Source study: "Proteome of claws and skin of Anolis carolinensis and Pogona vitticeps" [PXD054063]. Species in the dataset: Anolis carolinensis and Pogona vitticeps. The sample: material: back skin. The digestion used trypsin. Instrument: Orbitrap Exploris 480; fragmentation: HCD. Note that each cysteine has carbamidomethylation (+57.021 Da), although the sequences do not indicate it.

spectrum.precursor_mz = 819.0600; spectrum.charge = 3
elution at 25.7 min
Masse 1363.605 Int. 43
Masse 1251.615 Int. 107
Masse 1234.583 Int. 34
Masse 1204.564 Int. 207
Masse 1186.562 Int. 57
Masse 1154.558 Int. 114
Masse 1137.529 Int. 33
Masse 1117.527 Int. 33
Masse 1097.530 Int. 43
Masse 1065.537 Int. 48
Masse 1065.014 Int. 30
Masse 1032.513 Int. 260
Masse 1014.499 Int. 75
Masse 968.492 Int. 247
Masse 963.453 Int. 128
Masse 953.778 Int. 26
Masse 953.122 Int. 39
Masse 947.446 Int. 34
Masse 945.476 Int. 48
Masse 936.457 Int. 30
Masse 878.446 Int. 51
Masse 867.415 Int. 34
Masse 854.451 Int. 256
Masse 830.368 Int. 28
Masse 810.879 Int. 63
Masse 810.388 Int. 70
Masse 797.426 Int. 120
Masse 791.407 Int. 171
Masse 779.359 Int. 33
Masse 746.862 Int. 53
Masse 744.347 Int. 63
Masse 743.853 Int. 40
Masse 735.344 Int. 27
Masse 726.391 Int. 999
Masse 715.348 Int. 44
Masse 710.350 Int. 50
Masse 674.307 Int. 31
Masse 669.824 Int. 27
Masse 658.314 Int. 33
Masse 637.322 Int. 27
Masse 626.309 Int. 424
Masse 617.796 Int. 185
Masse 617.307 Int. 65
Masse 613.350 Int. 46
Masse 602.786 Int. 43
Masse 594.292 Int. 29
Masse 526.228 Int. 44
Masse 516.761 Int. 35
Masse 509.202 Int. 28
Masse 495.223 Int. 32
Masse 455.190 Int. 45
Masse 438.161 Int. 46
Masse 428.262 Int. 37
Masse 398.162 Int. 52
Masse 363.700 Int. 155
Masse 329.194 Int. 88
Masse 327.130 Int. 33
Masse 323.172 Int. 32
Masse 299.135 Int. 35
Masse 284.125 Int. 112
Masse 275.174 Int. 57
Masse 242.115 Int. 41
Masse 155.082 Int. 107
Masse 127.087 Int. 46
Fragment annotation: {"y3+ +GPR": 329.19, "y4+ +V": 428.26, "y6+ +GQ": 613.35, "y7+ +P[+15.9949]": 726.39, "y7++": 363.70, "y8+ +A": 797.43, "y9+ +G": 854.45, "y10+ +N": 968.49, "y11+ +E": 1097.53, "y12+ +G": 1154.56, "y13+ +P": 1251.62, "y13++": 626.31, "y14++ +S": 669.82, "y16++ +PG": 746.86, "y23++": 1065.01, "b4+": 327.13, "b6+ +PA": 495.22, "b11+": 963.45, "b13+ +PG": 1117.53, "b14+ +S": 1204.56, "b14++": 602.79, "b17++ +PGE": 744.35, "y12-NH3+": 1137.53, "y13-NH3+": 1234.58, "y13-H2O++": 617.31, "y13-NH3++": 617.80, "b14-H2O+": 1186.56, "b17-H2O++": 735.34, "a3+": 242.12, "a4+": 299.14, "PG-CO internal": 127.09, "PG internal": 155.08, "GEP internal": 284.13, "PGPA internal": 323.17, "PGENG internal": 455.19, "PGENGA internal": 526.23}
Peptide: GDPGPAGPKGEPGSPGENGAP[+15.9949]GQVGPR
Confidence in the match: high, 90%
Alternative assignments: -
Modifications: oxidation on P21 | Explained intensity: 73% | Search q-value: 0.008 | From protein: Collagen alpha-1(I) chain isoform X1 (COL1A1, A0A6J0TM70) | Residues: 268-294 | Organism: Pogona vitticeps | Neutral mass: 2454.158 Da | Order taken from the database: G1-G4, P5-A6, G7-E11, P12-G13, G22-Q23, G25-R27